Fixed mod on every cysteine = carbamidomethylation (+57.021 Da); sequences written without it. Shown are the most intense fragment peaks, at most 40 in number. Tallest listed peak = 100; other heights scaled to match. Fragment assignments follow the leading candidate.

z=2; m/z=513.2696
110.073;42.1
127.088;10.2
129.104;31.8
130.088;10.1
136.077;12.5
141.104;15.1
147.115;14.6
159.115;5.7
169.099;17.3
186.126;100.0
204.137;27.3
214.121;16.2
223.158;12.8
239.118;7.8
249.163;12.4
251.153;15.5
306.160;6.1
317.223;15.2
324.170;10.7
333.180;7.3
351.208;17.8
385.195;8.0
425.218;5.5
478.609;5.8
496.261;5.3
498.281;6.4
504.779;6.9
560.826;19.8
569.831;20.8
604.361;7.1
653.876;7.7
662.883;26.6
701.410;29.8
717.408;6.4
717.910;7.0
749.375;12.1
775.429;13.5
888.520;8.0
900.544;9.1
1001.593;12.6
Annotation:
129.10 → y1-H2O
130.09 → y1-NH3
136.08 → imm Y
147.12 → y1
204.14 → y2
249.16 → a2
333.18 → y3
749.38 → y7
Top hit: IYSITDEGK
Match probability: 0.99
Modifications: none
Calculated monoisotopic mass: 1024.5077 Da
Precursor error: +16.5 ppm
Matched intensity: 20%
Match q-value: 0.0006
Precursor neutral mass: 1024.525 Da
Order taken from the database: I1-Y2, S3-D6

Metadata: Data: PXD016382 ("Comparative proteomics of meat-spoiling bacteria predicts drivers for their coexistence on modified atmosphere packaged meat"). Experimental condition: material: bacterial cells; medium: meat simulation medium; time: exponential growth phase. Proteins were subjected to digestion with trypsin. Setup: Q Exactive HF-X, HCD.